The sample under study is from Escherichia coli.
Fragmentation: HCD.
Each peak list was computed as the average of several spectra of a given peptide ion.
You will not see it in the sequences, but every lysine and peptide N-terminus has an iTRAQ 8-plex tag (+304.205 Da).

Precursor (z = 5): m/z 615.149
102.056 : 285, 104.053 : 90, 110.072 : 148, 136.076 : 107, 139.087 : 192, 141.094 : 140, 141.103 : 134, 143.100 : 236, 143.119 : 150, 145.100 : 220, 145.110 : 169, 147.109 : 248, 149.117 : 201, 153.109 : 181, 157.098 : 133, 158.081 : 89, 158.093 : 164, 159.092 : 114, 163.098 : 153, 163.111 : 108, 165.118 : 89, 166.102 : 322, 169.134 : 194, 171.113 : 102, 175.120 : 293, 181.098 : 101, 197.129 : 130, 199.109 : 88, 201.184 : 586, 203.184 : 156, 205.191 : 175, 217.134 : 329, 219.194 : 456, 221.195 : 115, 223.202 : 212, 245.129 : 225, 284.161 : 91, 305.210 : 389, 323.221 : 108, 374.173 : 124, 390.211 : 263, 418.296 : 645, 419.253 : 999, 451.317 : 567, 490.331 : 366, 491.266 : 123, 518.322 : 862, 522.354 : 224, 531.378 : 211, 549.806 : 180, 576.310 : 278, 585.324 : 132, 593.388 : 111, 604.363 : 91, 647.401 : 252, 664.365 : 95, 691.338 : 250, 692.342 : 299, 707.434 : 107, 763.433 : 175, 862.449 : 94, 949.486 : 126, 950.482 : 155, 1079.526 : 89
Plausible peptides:
- LISADGKPVSPTEENFANAAK (confidence 90%)
Molecular formula: C115[13C]21H223N34[15N]3O42
Theoretical neutral mass: 3070.7067 Da
Backbone bonds with an ion: 7 of 20
Source protein: Phosphate-binding protein PstS (pstS, P0AG82)
Fragment ions: {"102.06": "immonium E", "305.21": "intact tag", "418.30": "b1", "451.32": "y1", "522.35": "y2", "531.38": "b2", "593.39": "y3", "647.40": "b7(2+)", "707.43": "y4"}